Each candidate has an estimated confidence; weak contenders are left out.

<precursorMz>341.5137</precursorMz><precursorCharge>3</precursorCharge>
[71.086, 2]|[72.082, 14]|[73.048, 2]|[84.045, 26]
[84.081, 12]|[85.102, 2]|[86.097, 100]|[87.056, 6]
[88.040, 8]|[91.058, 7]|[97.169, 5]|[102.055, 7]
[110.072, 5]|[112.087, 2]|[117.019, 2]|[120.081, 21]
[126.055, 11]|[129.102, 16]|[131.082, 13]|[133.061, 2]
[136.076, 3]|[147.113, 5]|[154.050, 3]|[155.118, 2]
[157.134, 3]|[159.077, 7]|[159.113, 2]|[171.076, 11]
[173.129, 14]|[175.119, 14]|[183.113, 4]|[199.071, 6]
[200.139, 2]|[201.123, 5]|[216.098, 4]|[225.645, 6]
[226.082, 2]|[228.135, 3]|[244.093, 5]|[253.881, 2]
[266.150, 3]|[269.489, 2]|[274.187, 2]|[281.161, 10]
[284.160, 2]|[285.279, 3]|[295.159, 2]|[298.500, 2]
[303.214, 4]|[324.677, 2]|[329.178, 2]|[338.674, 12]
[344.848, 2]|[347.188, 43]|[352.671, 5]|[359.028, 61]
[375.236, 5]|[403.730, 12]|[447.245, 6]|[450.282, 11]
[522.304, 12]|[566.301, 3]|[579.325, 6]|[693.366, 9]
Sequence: ESINEFKR 0.99
Modifications: none | Formula: C44H71N13O15 | Theoretical neutral mass: 1021.5193 Da | Error: +0.0 ppm | Matched intensity: 61% | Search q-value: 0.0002 | Organism: Drosophila melanogaster | Observed mass: 1021.519 Da | Order not shown by the fragments: none
Marked peaks: 86.097: imm. L/I, 347.188: y5++, 84.045: imm. E-H2O, 120.081: imm. F, 175.119: y1+, 173.129: SI-CO internal, 338.674: y5-NH3++, 403.730: y6++, 84.081: imm. K-NH3, 450.282: y3+, 281.161: y4-H2O++, 693.366: y5+, 102.055: a1+, 579.325: y4+, 199.071: b2-H2O+, 225.645: y3++, 447.245: y7++, 87.056: imm. N, 201.123: SI internal, 244.093: NE internal, 303.214: y2+, 216.098: NE-CO internal, 183.113: SI-H2O internal, 228.135: IN internal, 200.139: IN-CO internal, 298.500: y7+++, 226.082: NE-H2O internal, 112.087: imm. R-NH3, 269.489: y6+++

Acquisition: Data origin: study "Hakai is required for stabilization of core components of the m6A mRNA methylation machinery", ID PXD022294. The sample was taken from Drosophila melanogaster. The sample: strain: S2R+; material: cells; genotype: control knockdown (lacZ dsRNA). Protein cleavage by trypsin. How were the spectra acquired? On Q Exactive Plus, using HCD.